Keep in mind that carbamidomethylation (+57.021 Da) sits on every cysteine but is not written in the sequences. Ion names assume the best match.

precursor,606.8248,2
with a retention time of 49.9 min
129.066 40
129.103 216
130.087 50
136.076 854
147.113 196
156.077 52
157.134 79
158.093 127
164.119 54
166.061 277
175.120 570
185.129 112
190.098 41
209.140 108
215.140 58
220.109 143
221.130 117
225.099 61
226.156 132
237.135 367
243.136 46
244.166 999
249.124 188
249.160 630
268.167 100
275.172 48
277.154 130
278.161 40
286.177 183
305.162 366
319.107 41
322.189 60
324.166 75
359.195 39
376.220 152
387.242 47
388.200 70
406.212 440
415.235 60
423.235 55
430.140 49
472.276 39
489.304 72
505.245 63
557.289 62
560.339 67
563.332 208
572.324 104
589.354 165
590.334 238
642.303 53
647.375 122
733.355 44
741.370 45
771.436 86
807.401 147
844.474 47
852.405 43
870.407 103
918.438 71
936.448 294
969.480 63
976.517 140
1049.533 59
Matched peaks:
m/z 147.11: y1 +K
m/z 244.17: y2 +P
m/z 359.20: y3 +D
m/z 472.28: y4 +I
m/z 286.18: y5^2+ +V
m/z 976.52: y9
m/z 557.29: y10^2+ +H
m/z 237.14: b2 +VH
m/z 324.17: b3 +S
m/z 642.30: b6 +NFG
m/z 741.37: b7 +V
m/z 969.48: b9 +ID
m/z 129.10: y1-H2O
m/z 130.09: y1-NH3
m/z 226.16: y2-H2O
m/z 209.14: a2
Proposed peptide: VHSNFGVIDPK
Estimated probability: 0.99
Could also be: none close
Molecular formula: C55H85N15O16 | Error: +4.3 ppm | Matched intensity: 28% | Backbone bonds with an ion: 8 of 10 | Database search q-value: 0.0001
Another precursor seems to contribute: YLECSALTQK (2+, m/z 606.80): y2 275.17, b2 277.15, y3 376.22, y4 489.30, y5 560.34, y6 647.38, y7 807.40, y8 936.45, y9 1049.53

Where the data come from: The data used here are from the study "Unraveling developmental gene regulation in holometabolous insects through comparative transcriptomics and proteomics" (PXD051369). Sample species: Bombyx mori. Experimental condition: material: whole animal; time: pupa, day 3 post-pupation; stage: pupa. The digesting enzyme was trypsin. The instrument was Orbitrap Exploris 480, and the fragmentation method was HCD.